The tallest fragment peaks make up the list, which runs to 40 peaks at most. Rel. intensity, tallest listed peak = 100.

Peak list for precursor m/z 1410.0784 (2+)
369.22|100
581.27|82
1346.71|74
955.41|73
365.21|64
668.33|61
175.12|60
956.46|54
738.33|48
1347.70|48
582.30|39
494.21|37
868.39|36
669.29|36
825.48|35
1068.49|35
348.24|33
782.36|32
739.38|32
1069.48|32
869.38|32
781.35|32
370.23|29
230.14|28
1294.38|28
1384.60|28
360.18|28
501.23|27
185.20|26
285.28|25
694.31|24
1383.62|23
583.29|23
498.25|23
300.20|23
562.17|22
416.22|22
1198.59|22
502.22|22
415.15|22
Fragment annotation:
m/z 175.12: y1 +R
m/z 365.21: y2 +W(kyn)
m/z 494.21: y3 +E
m/z 581.27: y4 +S
m/z 694.31: y5 +I
m/z 781.35: y6 +S
m/z 868.39: y7 +S
m/z 955.41: y8 +S
m/z 1068.49: y9 +L
m/z 1383.62: y12 +GEE
m/z 185.20: b2 +LA
m/z 300.20: b3 +D
m/z 501.23: a5
m/z 582.30: y4+i
m/z 956.46: y8+i
Assignment: LADNDSDGSPM(ox)DSDGEELSSSISEW(kyn)R
P(correct): 0.40
Competing matches: another sequence or form (prob. 0.60)

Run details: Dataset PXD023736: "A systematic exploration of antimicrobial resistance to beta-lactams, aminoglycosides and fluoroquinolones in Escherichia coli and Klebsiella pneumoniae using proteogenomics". Sample from Escherichia coli. Sample details: material: cell pellet; medium: Mueller-Hinton II broth; time: overnight culture. Protease for the digest: trypsin. The mass spectrometer used was Orbitrap Fusion Lumos, with HCD as the fragmentation method. Expect fragment mass errors of up to 0.5 m/z.